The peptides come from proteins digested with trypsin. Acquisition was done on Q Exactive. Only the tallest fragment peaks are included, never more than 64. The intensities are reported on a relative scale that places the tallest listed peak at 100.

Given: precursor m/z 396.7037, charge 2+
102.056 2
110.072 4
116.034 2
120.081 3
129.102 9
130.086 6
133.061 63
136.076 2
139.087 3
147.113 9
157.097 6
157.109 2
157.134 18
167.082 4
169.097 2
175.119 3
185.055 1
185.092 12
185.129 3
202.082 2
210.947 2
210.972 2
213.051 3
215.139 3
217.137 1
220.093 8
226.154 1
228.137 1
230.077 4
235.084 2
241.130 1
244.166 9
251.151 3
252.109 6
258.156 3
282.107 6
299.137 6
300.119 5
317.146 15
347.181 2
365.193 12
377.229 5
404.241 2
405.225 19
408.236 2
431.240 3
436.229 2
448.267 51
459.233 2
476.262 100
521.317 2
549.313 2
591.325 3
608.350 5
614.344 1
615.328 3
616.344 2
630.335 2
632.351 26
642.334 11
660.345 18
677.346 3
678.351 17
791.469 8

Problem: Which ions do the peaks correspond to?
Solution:
133.061 → y_1
220.093 → y_2
317.146 → y_3
258.156 → b_2
405.225 → b_3
476.262 → b_4
660.345 → b_6
116.034 → y_1-NH3
202.082 → y_2-H2O
299.137 → y_3-H2O
300.119 → y_3-NH3
241.130 → b_2-NH3
459.233 → b_4-NH3
642.334 → b_6-H2O
377.229 → a_3
448.267 → a_4
632.351 → a_6
157.097 → int PS-CO
167.082 → int PS-H2O
169.097 → int AP
185.092 → int PS
120.081 → imm(F)

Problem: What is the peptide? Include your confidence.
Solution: RTFAPSN
Probability correct: 0.99
Next best: n/a

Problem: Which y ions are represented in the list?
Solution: y1, y2 and y3.

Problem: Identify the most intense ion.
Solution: The ion at m/z 476.262 is b_4, corresponding to the first 4 residues (RTFA), charge 1+.

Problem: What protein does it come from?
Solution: ATP synthase subunit alpha (atpA, P37808), residues 496 to 502.

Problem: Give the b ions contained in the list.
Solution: b2, b3, b4 and b6.